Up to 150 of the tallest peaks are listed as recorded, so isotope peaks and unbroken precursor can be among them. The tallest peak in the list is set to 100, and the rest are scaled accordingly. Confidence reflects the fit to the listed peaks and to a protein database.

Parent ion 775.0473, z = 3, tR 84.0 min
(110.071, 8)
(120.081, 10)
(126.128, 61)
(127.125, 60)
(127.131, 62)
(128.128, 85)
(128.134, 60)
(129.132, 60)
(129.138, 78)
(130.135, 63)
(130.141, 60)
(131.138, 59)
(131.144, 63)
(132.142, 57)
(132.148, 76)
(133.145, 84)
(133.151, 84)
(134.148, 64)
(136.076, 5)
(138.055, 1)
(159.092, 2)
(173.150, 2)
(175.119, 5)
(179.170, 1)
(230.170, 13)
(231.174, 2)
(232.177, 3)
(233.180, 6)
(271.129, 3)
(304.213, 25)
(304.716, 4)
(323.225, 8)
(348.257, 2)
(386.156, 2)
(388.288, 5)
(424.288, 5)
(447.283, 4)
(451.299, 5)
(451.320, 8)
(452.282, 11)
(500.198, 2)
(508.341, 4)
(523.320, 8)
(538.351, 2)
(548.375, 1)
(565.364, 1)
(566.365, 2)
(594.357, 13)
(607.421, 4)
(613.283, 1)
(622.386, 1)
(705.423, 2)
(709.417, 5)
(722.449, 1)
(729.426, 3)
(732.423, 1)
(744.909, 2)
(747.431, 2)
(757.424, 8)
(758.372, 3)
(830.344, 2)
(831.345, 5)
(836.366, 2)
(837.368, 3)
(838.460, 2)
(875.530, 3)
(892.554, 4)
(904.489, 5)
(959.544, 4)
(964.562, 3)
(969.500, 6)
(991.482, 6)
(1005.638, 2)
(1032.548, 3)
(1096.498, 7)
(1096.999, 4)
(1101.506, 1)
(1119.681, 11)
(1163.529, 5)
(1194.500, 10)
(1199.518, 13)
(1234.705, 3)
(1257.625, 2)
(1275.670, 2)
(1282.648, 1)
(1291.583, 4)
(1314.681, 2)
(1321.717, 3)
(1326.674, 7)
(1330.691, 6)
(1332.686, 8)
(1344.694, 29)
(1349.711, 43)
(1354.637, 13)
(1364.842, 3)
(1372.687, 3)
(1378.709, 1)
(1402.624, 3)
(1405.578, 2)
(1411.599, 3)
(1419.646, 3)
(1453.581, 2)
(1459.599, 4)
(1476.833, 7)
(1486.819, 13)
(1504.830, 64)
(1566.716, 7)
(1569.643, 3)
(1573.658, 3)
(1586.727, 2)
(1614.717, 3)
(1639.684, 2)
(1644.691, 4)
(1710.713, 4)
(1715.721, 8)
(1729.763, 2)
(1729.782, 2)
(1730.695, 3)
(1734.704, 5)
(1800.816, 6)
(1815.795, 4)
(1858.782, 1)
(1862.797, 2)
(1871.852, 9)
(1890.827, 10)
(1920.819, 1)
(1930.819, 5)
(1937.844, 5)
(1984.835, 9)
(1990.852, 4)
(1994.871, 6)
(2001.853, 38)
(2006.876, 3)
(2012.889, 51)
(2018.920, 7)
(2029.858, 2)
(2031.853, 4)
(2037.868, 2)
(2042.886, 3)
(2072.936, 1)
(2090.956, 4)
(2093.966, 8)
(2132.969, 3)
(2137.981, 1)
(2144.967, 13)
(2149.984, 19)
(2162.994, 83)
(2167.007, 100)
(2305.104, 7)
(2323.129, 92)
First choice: (+304.21)-FAAYFQQGDMESNGK(+304.21) plus a sodium ion in place of a proton (+21.982 Da), site not determined (toss-up, 40%)
Identified fragments:
  2323.129 precursor
  128.128 tag reporter
  133.145 tag reporter
  133.151 tag reporter
  129.138 tag reporter
  132.148 tag reporter
  134.148 tag reporter
  130.135 tag reporter
  131.144 tag reporter
  127.131 tag reporter
  126.128 tag reporter
  129.132 tag reporter
  127.125 tag reporter
  130.141 tag reporter
  128.134 tag reporter
  131.138 tag reporter
  132.142 tag reporter
  1354.637 b9
  594.357 b3
  452.282 b1
  120.081 Imm-F
  1871.852 y14
  451.320 y1
  523.320 b2
  757.424 b4
  1566.716 y11
  969.500 y6
  1800.816 y13
  136.076 Imm-Y
  904.489 b5
  709.417 y4
  1163.529 y8
  424.288 a1
  508.341 y2
  1815.795 b13
  1291.583 y9
  1419.646 y10
  1614.717 b11
  1032.548 b6
  729.426 a4
  1402.624 y10-NH3
  1586.727 a11
  566.365 a3
  1729.782 y12
  838.460 y5
  622.386 y3

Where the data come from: Source species: Rattus norvegicus. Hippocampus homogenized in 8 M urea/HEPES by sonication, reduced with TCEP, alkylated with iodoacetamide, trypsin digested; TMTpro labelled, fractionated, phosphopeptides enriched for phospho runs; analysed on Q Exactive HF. The sample: material: hippocampus; time: young adult (8 weeks old at start); tmt mix: ethanol gavage and water gavage rats; fraction: 9. Proteolytic enzyme: trypsin. The mass spectrometer used for acquisition was Q Exactive HF.